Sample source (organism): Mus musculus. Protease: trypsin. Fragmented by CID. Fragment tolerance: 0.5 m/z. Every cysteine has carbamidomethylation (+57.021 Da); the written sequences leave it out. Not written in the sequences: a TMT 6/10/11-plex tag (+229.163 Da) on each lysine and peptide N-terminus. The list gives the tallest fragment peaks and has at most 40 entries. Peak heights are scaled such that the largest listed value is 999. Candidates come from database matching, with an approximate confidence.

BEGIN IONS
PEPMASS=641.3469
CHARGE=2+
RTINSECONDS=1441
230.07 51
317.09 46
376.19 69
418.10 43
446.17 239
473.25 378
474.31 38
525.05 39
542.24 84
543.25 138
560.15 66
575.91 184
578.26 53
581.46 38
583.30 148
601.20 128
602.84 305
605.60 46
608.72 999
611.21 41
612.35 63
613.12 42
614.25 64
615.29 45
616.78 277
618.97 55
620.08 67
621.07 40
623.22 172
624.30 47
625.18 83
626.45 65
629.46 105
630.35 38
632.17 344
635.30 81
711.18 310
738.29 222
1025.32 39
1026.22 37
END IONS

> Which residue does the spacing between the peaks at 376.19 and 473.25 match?
Observed difference: 97.06. Matching residue: proline (P). Residue mass: 97.05.

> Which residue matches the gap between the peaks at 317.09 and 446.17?
Subtraction gives 129.08, which matches the residue mass of glutamate (E) (129.04).

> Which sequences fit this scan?
SEPVS[Phospho]PK - 99%

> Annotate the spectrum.
- 376.19: y1
- 473.25: y2
- 317.09: b1
- 446.17: b2
- 543.25: b3
- 542.24: y3-H3PO4
- 623.22: y3-NH3
- 738.29: y5-H3PO4
- 525.05: b3-H2O
- 711.18: b5-H3PO4
- 418.10: a2
- 614.25: a4
- 632.17: p-H2O^2
- 474.31: y2 13C

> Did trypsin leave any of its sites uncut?
It has none.

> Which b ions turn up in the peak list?
b1, b2 and b3.

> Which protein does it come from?
Chromodomain-helicase-DNA-binding protein 9 (Chd9, Q8BYH8), residues 2074 to 2080.